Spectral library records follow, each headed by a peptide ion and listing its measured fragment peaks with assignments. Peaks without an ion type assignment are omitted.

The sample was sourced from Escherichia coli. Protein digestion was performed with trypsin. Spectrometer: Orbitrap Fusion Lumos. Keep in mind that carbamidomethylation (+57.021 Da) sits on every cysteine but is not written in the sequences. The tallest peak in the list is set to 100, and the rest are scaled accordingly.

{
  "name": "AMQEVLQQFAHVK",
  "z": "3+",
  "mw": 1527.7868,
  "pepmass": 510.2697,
  "ms2": [[129.10,17,"y1-H2O"],[147.11,17,"y1"],[175.09,100,"a2"],[203.08,24,"b2"],[246.18,25,"y2"],[331.14,9,"b3"],[339.17,12,"int. QEV-H2O"],[356.17,11,"int. FAH"],[357.18,26,"int. QEV"],[383.24,29,"y3"],[389.15,10,"int. MQE"],[420.72,17,"y7-NH3 2+"],[454.28,33,"y4"],[460.19,14,"b4"],[485.78,20,"y8 2+"],[559.26,13,"b5"],[601.35,51,"y5"],[654.86,39,"y11-H2O 2+"],[712.38,21,"y6-NH3"],[729.40,57,"y6"],[840.44,25,"y7-NH3"],[857.46,36,"y7"],[970.55,36,"y8"],[1069.62,17,"y9"]]
}
Estimated confidence: 0.99